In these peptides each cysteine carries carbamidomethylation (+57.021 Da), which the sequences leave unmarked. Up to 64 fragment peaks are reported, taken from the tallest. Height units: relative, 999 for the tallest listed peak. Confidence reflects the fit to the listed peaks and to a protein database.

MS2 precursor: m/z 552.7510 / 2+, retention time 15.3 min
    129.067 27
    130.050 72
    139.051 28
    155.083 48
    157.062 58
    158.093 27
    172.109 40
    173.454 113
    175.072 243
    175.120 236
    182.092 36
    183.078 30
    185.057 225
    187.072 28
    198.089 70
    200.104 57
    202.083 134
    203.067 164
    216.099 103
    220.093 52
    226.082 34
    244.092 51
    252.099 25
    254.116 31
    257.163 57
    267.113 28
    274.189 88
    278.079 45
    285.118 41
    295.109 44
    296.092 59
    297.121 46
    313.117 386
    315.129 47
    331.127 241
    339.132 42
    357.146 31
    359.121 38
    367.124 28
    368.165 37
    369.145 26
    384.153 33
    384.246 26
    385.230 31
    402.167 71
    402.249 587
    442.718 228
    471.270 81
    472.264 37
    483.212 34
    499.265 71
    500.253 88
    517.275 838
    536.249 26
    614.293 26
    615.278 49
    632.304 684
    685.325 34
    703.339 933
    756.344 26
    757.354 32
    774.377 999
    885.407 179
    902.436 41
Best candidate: DSQAADDQVR, confident
Modified residues: none
Molecular formula: C42H69N15O20
Calculated mass: 1103.4843 Da
Precursor mass error: +2.8 ppm
Intensity explained: 83%
Species: Fusobacterium nucleatum
Precursor neutral mass: 1103.487 Da
Residues whose order the peaks leave open: D1-S2
Marked peaks: 158.093 = y1-NH3 | 172.109 = internal-QA-CO | 175.072 = a2 | 175.120 = y1 | 185.057 = b2-H2O | 187.072 = internal-AD | 198.089 = internal-SQ-H2O | 200.104 = internal-QA | 203.067 = b2 | 216.099 = internal-SQ | 244.092 = internal-DQ | 257.163 = y2-NH3 | 274.189 = y2 | 313.117 = b3-H2O | 331.127 = b3 | 359.121 = internal-DDQ | 384.153 = b4-H2O | 402.167 = b4 | 402.249 = y3 | 442.718 = y8-H2O(2+) | 499.265 = y4-H2O | 500.253 = y4-NH3 | 517.275 = y4 | 614.293 = y5-H2O | 615.278 = y5-NH3 | 632.304 = y5 | 685.325 = y6-H2O | 703.339 = y6 | 757.354 = y7-NH3 | 774.377 = y7 | 885.407 = y8-NH3 | 902.436 = y8

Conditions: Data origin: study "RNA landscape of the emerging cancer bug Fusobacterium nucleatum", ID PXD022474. The origin of the sample is Fusobacterium nucleatum subsp. nucleatum ATCC 23726. The sample: strain: ATCC 23726. Digestion was done with trypsin. Fragment spectra were generated by HCD and measured on Orbitrap Fusion.